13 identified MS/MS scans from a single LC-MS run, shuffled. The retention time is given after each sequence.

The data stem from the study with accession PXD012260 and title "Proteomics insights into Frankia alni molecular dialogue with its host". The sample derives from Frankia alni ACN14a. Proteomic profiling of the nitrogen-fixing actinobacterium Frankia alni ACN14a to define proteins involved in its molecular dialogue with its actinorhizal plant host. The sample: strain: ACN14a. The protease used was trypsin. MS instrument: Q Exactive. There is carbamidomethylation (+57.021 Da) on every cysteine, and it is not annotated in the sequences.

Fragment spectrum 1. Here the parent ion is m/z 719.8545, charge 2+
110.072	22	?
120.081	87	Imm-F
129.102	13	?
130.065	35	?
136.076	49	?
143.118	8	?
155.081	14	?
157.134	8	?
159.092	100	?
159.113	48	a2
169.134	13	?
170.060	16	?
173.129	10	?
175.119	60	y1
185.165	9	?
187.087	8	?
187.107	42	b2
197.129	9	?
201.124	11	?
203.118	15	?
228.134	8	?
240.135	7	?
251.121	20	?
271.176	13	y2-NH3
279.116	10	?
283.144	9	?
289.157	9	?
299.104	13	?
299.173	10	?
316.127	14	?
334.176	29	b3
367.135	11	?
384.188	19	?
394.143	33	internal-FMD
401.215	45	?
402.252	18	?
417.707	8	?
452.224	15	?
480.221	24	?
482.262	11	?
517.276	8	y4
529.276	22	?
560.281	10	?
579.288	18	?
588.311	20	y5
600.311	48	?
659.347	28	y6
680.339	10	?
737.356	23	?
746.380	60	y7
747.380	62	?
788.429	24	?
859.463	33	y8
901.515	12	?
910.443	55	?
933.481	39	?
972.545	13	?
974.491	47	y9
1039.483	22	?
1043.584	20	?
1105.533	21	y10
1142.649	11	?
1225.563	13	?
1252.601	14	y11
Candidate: SVFMDLSAADNLR [very strong, 99%]
Retention time: 54.0 min

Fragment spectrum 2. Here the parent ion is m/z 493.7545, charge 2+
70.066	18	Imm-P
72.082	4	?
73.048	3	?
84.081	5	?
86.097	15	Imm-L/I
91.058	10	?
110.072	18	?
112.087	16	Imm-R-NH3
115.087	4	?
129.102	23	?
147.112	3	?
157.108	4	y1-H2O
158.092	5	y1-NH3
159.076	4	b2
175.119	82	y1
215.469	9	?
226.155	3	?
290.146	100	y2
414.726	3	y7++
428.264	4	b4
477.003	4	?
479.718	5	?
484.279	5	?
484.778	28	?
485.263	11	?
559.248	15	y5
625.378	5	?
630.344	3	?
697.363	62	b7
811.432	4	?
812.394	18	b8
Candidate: ASLRGPDDR [very strong, 98%]
Retention time: 11.0 min

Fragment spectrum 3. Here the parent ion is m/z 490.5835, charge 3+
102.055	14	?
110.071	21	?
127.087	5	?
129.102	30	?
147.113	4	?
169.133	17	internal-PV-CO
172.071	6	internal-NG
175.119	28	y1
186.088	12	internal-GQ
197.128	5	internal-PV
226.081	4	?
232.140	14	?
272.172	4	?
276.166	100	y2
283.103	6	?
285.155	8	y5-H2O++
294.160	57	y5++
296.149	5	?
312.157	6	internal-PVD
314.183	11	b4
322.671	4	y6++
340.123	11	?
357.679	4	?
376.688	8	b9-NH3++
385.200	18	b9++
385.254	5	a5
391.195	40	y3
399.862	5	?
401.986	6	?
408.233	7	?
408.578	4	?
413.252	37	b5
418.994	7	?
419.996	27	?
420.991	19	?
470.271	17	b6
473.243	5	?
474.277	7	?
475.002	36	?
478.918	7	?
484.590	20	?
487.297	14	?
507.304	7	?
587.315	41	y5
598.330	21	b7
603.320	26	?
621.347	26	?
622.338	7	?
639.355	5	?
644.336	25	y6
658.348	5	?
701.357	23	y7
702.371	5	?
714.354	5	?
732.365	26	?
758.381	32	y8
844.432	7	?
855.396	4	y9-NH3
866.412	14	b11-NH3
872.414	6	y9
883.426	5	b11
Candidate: KGGAVGQNGGGPVDTR [strong, 90%]
Retention time: 11.4 min

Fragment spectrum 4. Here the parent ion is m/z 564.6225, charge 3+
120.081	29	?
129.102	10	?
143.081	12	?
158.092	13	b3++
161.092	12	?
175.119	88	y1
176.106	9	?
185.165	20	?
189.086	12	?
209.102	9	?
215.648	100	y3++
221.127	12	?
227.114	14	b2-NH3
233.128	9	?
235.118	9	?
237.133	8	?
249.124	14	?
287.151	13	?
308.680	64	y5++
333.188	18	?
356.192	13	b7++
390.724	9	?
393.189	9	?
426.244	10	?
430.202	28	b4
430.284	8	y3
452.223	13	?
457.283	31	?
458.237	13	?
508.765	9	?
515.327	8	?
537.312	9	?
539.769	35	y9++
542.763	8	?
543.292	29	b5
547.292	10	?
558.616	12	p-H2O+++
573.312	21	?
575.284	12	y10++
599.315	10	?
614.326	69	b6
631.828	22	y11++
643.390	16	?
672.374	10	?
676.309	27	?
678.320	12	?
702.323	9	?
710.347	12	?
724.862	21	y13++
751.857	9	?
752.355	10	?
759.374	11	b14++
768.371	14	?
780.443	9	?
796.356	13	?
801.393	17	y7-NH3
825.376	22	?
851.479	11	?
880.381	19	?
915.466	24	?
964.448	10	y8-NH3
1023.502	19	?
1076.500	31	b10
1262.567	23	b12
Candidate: SRADLAPYSDADVRR [very strong, 99%]
Retention time: 22.8 min

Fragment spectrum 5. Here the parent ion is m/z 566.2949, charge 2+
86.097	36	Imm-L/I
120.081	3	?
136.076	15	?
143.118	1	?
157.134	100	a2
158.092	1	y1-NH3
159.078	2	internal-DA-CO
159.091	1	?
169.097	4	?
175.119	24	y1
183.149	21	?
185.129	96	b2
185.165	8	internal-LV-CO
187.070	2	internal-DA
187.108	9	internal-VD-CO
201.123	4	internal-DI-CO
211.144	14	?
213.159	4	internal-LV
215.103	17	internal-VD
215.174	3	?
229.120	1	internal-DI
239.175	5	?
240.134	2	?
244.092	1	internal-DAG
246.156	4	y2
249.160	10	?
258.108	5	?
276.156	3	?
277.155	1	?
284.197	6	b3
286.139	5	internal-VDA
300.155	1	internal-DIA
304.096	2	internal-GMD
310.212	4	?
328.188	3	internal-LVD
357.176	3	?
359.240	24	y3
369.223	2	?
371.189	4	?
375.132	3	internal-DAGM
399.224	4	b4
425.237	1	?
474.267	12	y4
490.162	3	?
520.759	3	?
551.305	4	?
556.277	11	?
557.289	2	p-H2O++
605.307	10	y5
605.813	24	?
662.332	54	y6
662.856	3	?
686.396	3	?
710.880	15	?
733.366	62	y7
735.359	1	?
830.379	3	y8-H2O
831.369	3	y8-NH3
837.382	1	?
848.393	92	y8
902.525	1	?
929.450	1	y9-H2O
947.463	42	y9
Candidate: ALVDAGMDIAR [very strong, 99%]
Retention time: 42.9 min

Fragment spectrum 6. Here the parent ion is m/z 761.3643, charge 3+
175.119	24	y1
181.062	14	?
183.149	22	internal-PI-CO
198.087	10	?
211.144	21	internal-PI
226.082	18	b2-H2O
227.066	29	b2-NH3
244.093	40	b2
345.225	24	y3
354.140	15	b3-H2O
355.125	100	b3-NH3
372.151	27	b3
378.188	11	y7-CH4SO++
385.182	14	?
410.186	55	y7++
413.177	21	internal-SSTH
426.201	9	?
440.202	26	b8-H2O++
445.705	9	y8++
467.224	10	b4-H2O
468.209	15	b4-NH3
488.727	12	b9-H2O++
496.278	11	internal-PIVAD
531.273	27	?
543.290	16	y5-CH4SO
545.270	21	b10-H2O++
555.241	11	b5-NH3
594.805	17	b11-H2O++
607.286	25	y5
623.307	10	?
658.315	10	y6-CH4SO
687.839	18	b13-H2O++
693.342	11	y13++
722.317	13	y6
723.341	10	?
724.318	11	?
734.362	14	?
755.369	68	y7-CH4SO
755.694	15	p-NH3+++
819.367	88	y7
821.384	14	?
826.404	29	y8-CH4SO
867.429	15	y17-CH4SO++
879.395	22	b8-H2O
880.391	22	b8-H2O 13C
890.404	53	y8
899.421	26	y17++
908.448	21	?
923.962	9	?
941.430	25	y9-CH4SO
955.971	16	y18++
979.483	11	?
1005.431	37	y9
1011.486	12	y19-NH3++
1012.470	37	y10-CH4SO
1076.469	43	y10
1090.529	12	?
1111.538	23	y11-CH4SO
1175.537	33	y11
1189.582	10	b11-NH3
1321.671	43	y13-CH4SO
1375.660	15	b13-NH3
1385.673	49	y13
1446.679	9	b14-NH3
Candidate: QDQLSSTHPIVADAPDM[+15.9949]DAVR [very strong, 99%]
Retention time: 34.0 min

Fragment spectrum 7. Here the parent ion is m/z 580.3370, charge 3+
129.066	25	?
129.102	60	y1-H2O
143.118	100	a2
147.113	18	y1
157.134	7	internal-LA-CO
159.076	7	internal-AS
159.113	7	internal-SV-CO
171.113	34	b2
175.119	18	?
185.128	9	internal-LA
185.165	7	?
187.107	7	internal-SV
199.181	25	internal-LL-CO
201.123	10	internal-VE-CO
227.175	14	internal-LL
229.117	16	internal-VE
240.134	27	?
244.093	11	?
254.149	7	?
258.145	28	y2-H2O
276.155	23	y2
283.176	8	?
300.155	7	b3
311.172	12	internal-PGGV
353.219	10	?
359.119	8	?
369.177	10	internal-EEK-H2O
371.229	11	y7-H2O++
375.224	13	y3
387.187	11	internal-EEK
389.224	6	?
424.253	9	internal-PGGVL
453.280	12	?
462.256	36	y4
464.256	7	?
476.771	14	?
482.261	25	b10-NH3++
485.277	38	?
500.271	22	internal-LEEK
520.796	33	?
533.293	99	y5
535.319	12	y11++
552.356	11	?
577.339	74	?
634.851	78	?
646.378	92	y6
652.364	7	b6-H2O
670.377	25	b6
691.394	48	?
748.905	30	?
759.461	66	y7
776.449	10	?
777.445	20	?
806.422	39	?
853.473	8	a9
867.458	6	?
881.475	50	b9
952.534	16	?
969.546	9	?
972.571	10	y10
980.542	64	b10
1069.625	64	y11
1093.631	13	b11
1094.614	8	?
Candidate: GLEEKLPGGVLLASVEK [very strong, 99%]
Retention time: 52.7 min

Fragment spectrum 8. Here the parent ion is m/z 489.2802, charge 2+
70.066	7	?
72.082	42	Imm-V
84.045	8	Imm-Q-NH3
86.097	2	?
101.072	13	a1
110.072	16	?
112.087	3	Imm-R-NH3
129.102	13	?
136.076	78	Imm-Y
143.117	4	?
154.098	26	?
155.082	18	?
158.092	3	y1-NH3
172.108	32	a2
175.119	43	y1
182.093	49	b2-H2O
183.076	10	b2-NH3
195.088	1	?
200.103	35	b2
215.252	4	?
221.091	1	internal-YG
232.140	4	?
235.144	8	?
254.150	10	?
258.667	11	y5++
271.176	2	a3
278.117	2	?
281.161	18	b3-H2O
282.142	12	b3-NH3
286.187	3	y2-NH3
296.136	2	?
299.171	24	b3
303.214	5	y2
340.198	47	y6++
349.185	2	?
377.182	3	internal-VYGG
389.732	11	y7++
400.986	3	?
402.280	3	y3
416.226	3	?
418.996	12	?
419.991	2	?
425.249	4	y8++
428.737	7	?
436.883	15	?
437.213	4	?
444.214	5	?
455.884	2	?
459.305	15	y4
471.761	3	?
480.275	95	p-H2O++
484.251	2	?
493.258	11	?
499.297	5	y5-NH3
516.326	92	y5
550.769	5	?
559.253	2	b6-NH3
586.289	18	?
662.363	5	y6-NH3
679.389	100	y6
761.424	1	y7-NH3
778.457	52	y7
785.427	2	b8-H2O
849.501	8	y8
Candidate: QAVYGGVKR [very strong, 99%]
Retention time: 12.2 min

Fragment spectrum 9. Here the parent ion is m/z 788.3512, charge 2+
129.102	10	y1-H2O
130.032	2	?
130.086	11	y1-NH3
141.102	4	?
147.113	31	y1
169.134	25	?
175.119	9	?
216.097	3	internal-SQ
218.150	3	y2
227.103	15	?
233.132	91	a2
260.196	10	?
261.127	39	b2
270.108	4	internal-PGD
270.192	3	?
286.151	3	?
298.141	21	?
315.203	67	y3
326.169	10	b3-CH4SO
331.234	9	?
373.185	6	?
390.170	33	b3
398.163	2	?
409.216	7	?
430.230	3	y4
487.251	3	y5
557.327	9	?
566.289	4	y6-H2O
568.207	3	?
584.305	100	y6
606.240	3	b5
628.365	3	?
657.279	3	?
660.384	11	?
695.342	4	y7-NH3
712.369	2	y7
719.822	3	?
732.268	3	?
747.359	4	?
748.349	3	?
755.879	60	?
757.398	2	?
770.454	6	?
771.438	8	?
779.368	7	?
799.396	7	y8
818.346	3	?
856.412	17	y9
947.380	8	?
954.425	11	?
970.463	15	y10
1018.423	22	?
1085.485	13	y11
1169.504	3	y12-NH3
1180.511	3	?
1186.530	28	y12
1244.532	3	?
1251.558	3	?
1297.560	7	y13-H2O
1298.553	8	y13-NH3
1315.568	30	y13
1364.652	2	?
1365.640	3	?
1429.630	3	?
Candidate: M[+15.9949]IETDNGSQPGDPAK [very strong, 99%]
Apparently also in the isolation window: REQAAM[+15.9949]DEAPEAIK (2+), giving 260.196: y2, 286.151: b2, 331.234: y3, 557.327: y5, 628.365: y6, 818.346: b7, 1018.423: b9
Retention time: 17.2 min

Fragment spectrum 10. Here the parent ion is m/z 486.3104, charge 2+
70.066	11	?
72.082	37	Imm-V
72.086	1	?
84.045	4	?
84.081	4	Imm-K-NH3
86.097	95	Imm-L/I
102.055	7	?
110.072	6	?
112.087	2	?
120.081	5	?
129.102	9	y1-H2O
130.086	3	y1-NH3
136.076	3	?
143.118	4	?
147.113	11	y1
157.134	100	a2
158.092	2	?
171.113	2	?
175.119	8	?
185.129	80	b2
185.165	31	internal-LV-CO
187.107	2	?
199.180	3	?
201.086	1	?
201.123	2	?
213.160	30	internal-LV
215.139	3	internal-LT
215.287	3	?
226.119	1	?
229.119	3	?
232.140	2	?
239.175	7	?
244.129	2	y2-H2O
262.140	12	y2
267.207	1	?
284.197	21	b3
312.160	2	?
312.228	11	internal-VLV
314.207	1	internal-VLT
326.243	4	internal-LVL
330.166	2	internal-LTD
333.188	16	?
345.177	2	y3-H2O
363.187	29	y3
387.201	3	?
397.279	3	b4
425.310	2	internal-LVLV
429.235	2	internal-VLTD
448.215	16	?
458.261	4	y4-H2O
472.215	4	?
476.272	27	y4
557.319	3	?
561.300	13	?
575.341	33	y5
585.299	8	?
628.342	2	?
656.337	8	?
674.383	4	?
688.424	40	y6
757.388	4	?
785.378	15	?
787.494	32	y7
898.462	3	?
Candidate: ALVLVLTDK [very strong, 99%]
Apparently also in the isolation window: DRAELAELLDTGR (3+), giving 175.119: y1, 232.140: y2, 333.188: y3, 448.215: y4, 472.215: b4, 561.300: y5, 585.299: b5, 656.337: b6, 674.383: y6, 785.378: b7, 898.462: b8
Retention time: 49.0 min

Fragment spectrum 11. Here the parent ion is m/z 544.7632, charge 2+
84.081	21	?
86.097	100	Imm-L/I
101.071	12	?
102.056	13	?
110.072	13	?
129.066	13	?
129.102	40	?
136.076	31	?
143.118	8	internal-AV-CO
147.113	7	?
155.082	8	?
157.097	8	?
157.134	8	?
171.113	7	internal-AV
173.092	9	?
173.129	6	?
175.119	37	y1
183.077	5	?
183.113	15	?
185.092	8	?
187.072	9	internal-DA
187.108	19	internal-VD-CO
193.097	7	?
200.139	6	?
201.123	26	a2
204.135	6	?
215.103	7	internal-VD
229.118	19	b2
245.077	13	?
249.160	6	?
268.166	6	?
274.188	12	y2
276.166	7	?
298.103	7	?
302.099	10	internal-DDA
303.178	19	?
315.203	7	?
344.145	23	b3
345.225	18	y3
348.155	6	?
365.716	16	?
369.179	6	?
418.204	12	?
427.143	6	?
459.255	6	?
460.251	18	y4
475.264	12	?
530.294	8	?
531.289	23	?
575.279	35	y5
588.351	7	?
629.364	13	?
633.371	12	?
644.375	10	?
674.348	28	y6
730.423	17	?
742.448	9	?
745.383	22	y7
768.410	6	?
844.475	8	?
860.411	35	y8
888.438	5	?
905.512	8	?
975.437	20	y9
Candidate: LDDAVDDAVR [very strong, 99%]
Retention time: 29.2 min

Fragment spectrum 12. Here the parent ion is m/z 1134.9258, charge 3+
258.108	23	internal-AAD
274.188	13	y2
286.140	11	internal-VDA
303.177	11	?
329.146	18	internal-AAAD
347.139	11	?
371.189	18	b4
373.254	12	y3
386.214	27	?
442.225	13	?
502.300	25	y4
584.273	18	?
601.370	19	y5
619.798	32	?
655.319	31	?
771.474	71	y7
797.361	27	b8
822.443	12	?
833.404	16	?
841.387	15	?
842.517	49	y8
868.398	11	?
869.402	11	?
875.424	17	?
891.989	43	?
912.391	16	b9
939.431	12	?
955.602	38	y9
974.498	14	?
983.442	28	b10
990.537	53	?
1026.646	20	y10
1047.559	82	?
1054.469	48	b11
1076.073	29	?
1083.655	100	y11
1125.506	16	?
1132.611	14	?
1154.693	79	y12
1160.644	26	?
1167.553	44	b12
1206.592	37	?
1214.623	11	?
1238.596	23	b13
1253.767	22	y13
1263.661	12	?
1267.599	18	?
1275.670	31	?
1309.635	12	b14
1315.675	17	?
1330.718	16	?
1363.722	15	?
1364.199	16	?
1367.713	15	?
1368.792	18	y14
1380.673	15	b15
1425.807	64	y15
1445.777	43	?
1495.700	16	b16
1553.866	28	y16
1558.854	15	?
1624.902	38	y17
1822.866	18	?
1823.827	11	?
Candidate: LAADPDDVDAAIAAADLGIAQGDVAGALAGLVEVVR [very strong, 99%]
Retention time: 60.4 min

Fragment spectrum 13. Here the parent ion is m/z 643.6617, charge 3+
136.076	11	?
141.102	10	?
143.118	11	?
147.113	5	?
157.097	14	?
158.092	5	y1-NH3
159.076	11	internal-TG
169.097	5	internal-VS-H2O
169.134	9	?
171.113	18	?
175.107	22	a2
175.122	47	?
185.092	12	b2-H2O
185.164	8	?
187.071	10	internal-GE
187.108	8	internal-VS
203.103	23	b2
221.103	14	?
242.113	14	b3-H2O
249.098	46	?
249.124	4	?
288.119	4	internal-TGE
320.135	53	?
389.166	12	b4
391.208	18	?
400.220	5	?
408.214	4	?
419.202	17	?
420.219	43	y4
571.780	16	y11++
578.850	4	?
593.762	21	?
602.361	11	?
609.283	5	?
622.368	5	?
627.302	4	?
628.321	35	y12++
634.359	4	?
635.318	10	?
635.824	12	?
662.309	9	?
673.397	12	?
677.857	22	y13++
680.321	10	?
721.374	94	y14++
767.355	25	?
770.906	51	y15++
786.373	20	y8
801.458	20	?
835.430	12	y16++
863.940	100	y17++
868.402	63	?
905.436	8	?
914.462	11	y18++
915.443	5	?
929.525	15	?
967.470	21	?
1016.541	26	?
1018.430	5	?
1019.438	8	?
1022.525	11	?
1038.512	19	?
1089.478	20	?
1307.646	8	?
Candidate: TTGEVSVLAREPGPDGTSR [very strong, 99%]
Apparently also in the isolation window: AVVSGAGAAGVAVTR (2+), giving 171.113: b2, 602.361: y6, 673.397: y7, 801.458: y9, 1016.541: y12
Retention time: 30.1 min